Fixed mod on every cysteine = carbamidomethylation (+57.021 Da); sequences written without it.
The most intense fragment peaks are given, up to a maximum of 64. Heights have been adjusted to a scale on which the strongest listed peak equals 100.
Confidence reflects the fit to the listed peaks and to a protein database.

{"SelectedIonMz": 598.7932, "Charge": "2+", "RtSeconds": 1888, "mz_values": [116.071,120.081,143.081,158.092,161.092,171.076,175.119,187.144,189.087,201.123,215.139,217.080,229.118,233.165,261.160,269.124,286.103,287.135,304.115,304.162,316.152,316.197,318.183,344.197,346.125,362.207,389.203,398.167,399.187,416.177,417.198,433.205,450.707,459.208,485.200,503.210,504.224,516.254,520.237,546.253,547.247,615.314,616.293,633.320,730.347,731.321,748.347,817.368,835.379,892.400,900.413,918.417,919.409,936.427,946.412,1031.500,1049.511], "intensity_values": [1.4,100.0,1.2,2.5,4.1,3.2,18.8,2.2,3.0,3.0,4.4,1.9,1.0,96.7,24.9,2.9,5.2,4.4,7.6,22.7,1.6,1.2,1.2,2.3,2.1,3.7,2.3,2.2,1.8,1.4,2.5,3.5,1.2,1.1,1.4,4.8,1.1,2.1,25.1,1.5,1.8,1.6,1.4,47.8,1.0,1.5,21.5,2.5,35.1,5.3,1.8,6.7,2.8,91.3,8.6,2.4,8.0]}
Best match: FLTSDISEER
Posterior probability: 0.99
Mods: none; Elemental formula: C51H81N13O20; Error: -0.2 ppm; Explained intensity: 94%; Bonds covered: 9 of 9; Order taken from the database: none
Fragment assignments: y1 at 175.12, y2 at 304.16, y3 at 433.21, y4 at 520.24, y5 at 633.32, y6 at 748.35, y7 at 835.38, y8 at 936.43, y9 at 1049.51, b2 at 261.16, b3 at 362.21, y1-NH3 at 158.09, y2-NH3 at 287.14, y3-NH3 at 416.18, y4-NH3 at 503.21, y5-H2O at 615.31, y5-NH3 at 616.29, y6-NH3 at 731.32, y7-H2O at 817.37, y8-H2O at 918.42, y8-NH3 at 919.41, y9-H2O at 1031.50, y9-H2O(2+) at 516.25, b3-H2O at 344.20, b5-H2O at 546.25, a2 at 233.17, internal TS-CO at 161.09, internal TS-H2O at 171.08, internal LT-CO at 187.14, internal TS at 189.09, internal IS at 201.12, internal LT at 215.14, internal SE at 217.08, internal DI at 229.12, internal TSD-H2O at 286.10, internal TSD at 304.12, internal SDI at 316.15, internal SEE at 346.13, internal LTSD at 417.20, internal ISEE at 459.21, Imm-F at 120.08

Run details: Sample details: run type: standard. Frag. method: HCD. Source: synthetic peptides.